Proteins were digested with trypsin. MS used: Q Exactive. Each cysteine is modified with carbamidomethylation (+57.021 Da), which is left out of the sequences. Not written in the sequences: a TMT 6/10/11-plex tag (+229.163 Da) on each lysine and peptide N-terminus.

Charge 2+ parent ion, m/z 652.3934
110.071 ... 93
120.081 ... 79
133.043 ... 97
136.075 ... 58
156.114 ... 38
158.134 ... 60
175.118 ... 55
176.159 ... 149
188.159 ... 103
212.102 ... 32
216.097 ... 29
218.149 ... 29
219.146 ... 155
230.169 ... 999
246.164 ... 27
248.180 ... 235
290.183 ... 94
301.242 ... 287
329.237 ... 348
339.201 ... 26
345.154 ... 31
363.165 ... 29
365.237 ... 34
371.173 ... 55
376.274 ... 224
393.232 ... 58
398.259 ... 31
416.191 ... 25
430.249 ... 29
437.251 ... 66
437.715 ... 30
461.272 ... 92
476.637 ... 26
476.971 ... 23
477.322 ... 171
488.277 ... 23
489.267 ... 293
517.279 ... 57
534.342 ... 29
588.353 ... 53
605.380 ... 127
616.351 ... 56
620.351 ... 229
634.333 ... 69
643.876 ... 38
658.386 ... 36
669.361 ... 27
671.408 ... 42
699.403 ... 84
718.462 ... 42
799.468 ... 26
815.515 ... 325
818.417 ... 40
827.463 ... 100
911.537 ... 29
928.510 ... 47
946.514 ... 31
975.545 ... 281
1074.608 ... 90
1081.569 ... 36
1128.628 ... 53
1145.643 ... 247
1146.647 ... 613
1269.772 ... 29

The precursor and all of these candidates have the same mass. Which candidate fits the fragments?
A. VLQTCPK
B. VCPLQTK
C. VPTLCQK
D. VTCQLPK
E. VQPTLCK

Answer B: VCPLQTK. Totals of matched b and y ions: 5 for A, 12 for B, 5 for C, 5 for D and 5 for E.

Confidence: 99%
Ion assignments:
376.27: y1
477.32: y2
605.38: y3
718.46: y4
815.52: y5
975.55: y6
488.28: y6++
329.24: b1
489.27: b2
699.40: b4
827.46: b5
928.51: b6
588.35: y3-NH3
301.24: a1
461.27: a2
671.41: a4
799.47: a5
643.88: precursor-NH3++
339.20: internal PLQ
371.17: internal CPL
133.04: Imm-C(cam)
230.17: intact tag